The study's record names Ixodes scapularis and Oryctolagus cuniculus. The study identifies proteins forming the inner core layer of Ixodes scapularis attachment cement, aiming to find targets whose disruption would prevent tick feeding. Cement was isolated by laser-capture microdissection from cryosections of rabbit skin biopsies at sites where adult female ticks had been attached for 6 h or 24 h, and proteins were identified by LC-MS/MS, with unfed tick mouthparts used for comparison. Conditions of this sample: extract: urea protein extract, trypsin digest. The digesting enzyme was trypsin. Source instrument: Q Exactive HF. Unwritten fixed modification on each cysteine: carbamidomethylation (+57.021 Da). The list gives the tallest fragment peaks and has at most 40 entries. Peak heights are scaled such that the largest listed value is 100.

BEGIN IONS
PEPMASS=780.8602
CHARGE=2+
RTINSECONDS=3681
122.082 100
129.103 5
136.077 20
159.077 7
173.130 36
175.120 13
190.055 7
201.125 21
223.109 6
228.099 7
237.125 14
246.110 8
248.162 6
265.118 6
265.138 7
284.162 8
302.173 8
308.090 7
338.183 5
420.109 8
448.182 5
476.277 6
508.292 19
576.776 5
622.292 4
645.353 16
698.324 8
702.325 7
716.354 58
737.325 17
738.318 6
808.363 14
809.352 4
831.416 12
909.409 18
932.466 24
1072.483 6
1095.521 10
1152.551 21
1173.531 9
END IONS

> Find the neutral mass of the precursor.
The expression (m/z − 1.00728) × 2 evaluates to 1559.706 Da.

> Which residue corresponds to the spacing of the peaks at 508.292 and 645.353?
For a gap of 137.061, the match is histidine (H), with residue mass 137.059.

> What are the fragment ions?
175.120 -> y1+; 338.183 -> y2+; 508.292 -> y4+; 645.353 -> y5+; 831.416 -> y7+; 932.466 -> y8+; 1095.521 -> y9+; 1152.551 -> y10+; 576.776 -> y10++; 159.077 -> b2+; 246.110 -> b3+; 228.099 -> b3-H2O+; 448.182 -> b5-H2O+; 136.077 -> Y immonium

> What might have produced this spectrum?
TGSYGYTDAHGLYR
Match probability: 0.99

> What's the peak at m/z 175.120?
m/z 175.120 is due to y1+, that is, the last residue (R), charge 1+.

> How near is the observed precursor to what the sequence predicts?
Using the theoretical m/z of 780.8575, one obtains an error of +3.4 ppm.

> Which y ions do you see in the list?
y1, y2, y4, y5, y7, y8, y9 and y10.